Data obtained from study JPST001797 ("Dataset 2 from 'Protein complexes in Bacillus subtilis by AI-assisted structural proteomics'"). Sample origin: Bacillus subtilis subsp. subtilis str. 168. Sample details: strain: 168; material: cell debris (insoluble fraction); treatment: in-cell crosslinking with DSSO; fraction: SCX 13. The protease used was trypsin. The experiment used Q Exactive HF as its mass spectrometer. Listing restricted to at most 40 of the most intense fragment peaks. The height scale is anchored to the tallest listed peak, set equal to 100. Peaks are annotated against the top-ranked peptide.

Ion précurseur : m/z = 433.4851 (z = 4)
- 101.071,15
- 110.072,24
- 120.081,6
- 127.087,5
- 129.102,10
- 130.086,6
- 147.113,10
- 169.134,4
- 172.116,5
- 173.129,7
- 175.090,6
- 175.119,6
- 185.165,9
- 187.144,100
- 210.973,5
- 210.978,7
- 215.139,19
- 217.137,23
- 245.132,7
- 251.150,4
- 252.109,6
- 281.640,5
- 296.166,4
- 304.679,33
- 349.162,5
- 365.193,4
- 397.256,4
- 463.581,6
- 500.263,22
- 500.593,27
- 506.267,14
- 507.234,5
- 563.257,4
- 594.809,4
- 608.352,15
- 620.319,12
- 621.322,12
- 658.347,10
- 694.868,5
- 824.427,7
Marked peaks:
mz,ion
147.11,y1+ +K
397.26,y3+ +HI
608.35,y5+ +PN
304.68,y5++
824.43,y7+ +TD
594.81,y10++ +NHI
694.87,y12++ +SI
463.58,y12+++
506.27,y13+++ +Q
215.14,b2+ +TL
129.10,y1-H2O+
130.09,y1-NH3+
296.17,y5-NH3++
187.14,a2+
251.15,int. HI
252.11,int. NH
349.16,int. PNH
365.19,int. INH
101.07,immonium Q
110.07,immonium H
Peptide call: TLQSINHITDPNHIK, 99%
Mods: none
Formula: C75H123N23O24
Precursor mass error: +0.1 ppm
Share of listed intensity explained: 61%
Protein match: N-acetylmuramoyl-L-alanine amidase XlyB (xlyB, O34391)
Residues: 200-214
Neutral mass: 1729.911 Da